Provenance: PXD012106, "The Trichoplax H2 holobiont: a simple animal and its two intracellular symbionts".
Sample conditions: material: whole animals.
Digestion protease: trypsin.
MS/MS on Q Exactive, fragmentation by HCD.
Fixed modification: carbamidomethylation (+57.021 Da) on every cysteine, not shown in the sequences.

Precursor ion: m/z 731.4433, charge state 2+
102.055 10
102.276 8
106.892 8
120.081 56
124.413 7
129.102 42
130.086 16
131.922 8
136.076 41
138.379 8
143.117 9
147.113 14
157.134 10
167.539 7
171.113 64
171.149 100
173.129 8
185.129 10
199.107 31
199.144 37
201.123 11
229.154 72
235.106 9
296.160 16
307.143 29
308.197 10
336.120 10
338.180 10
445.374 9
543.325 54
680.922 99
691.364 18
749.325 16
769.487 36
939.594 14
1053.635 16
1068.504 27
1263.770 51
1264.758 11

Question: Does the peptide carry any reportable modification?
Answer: Modifications to report: none.

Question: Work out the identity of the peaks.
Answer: 543.33 -> y5; 769.49 -> y7 +IL; 939.59 -> y9 +GL; 1053.64 -> y10 +N; 1263.77 -> y12 +PL; 680.92 -> y13(2+) +P; 199.11 -> b2 +TP; 296.16 -> b3 +P; 171.11 -> a2; 308.20 -> int PPL

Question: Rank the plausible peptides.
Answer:
1) TPPLNGLILPGITR (confident, 99%)

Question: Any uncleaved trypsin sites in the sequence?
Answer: No missed cleavages.

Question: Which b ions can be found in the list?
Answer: b2 and b3.

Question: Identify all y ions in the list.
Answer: y5, y7, y9, y10, y12 and y13.